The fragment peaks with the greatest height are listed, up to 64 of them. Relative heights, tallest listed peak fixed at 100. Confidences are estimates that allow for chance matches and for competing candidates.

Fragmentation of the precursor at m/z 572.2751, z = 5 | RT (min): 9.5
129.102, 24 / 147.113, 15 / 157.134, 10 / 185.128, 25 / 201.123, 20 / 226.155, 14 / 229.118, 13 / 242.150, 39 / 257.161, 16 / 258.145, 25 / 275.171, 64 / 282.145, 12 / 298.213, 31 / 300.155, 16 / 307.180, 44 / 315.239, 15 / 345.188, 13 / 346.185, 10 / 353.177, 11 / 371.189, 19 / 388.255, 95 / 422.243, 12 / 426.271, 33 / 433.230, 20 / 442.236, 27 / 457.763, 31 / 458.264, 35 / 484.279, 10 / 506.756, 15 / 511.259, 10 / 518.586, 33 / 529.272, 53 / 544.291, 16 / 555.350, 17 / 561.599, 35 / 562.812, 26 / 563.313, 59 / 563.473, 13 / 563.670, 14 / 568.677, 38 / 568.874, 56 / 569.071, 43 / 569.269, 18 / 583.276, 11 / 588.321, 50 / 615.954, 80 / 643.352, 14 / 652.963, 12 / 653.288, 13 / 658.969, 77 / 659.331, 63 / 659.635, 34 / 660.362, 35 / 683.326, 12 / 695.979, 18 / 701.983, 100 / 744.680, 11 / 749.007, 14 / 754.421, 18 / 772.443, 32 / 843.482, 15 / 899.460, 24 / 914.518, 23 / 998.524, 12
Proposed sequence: TSRPSPKEEYEGNPEREEENRPAR (0.90)
Formula: C117H185N39O45 | Calculated monoisotopic mass: 2856.3387 Da | Matched intensity: 39% | Protein match: peptidoglycan glycosyltransferase (Amuc_0177, B2ULX7) | Organism: Akkermansia muciniphila
Assigned peaks:
282.145 int PSP
307.180 y(5)^2
345.188 b(3)
433.230 b(8)-H2O^2
506.756 b(9)^2
511.259 b(5)-H2O
518.586 y(13)^3
529.272 b(5)
561.599 y(14)^3
568.677 precursor-H2O^5
568.874 precursor-NH3^5
569.071 precursor-NH3^5 M+1
569.269 precursor-NH3^5 M+2
615.954 y(15)^3
658.969 y(16)^3
683.326 y(11)-NH3^2
701.983 y(17)^3
744.680 y(18)^3
749.007 b(19)^3
754.421 b(7)
Further peaks fit a co-eluting peptide: EVAALAGGKGGGR [z=2] - b(2) 229.118, b(3) 300.155, y(4) 346.185, b(5) 484.279, y(7) 588.321, y(9) 772.443, y(10) 843.482, y(11) 914.518

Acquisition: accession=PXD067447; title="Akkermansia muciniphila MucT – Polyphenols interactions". The sample was obtained from Akkermansia muciniphila ATCC BAA-835. Experimental condition: strain: MucT (ATCC BAA-835); material: cells; medium: basal medium; treatment: vehicle control; time: 21 h. Proteolysis was carried out with trypsin. Spectra were recorded on Orbitrap Exploris 480 using HCD fragmentation.